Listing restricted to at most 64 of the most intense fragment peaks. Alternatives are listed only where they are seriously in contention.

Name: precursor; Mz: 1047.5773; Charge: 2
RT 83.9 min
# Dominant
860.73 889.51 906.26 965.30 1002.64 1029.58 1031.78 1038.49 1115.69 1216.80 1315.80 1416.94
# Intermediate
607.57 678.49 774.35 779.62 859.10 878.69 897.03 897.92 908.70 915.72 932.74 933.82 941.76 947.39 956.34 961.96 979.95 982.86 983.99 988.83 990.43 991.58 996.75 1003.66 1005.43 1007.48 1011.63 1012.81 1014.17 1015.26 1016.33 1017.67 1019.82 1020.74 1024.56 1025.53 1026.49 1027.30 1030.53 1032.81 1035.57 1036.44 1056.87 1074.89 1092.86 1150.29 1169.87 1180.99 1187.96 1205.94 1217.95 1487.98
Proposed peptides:
  LVAPLLATVTILDDDHAGIF [near certain]
Modifications: none; Elemental formula: C97H156N22O29; Mass error: -0.4 ppm; Observed mass: 2093.140 Da; Order not fixed by the main ion series: L1-V2, P4-L6, D14-I19
Assigned peaks:
1216.80	y11
1002.64	y9
889.51	y8
906.26	y17^2
965.30	b19^2
860.73	b9-H2O
1416.94	y13
1315.80	y12
1038.49	parent-H2O^2
1115.69	y10
1487.98	y14
1074.89	b11-H2O
1205.94	b12
878.69	b9
1187.96	b12-H2O
774.35	y7
1217.95	y11 13C
941.76	y18^2
1092.86	b11
607.57	b6
678.49	b7
779.62	b8
1003.66	y9 13C

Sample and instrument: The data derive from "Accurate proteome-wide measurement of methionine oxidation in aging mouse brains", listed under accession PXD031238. Organism(s): Mus musculus. Cleaved with trypsin. Acquisition details: instrument Orbitrap Fusion Lumos, fragmentation CID. MS2 resolution: low (0.5 m/z tolerance).